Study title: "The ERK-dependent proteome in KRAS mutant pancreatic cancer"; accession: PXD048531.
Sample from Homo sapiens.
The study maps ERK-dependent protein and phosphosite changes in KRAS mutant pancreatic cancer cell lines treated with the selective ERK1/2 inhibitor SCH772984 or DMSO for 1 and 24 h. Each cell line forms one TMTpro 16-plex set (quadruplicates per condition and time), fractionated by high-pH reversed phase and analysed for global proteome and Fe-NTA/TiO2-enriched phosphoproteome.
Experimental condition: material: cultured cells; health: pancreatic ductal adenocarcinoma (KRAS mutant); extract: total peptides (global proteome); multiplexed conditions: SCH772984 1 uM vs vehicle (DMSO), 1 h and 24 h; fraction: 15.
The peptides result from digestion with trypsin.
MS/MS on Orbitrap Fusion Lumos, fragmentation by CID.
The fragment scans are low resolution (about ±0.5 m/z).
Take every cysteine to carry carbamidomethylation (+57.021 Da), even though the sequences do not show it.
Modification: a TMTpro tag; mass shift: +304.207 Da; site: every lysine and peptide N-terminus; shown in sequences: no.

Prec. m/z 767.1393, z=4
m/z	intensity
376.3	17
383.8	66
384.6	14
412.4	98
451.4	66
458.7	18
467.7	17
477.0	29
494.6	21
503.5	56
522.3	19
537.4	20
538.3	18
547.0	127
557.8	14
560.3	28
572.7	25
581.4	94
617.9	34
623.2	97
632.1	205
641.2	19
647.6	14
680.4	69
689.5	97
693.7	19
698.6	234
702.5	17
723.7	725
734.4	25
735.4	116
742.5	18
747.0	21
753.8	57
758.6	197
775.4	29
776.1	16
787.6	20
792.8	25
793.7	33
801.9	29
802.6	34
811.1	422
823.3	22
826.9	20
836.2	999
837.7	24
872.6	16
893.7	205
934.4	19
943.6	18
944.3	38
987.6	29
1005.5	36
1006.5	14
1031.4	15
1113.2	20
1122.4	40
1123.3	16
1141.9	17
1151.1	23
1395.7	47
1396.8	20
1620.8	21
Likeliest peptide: ALASGTEASSTDPGAPGGPGGAEGPM[Oxidation]AK
Confidence: high
Elemental formula: C116[13C]14H211N31[15N]4O47S
Theoretical neutral mass: 3064.5268 Da
Source protein: Ubiquitin-conjugating enzyme E2 S (UBE2S, Q16763)
Protein positions: 170-197
Taxon: Homo sapiens
Neutral mass: 3064.528 Da
Residues the ladder does not order: A1-A3, S4-S9, P13-G14, P16-G18, P19-A22, P25-A27
Fragment matches:
| m/z | ion |
|---|---|
| 451.4 | y1 |
| 383.8 | y4++ |
| 823.3 | y5 |
| 412.4 | y5++ |
| 477.0 | y6++ |
| 617.9 | y10++ |
| 723.7 | y13++ |
| 836.2 | y16++ |
| 893.7 | y17++ |
| 944.3 | y18++ |
| 560.3 | b3 |
| 547.0 | b9++ |
| 1395.7 | b12 |
| 698.6 | b12++ |
| 775.4 | b14++ |
| 1620.8 | b15 |
| 811.1 | b15++ |
| 632.1 | b11-H2O++ |
| 689.5 | b12-H2O++ |
| 801.9 | b15-H2O++ |
| 1396.8 | b12 iso1 |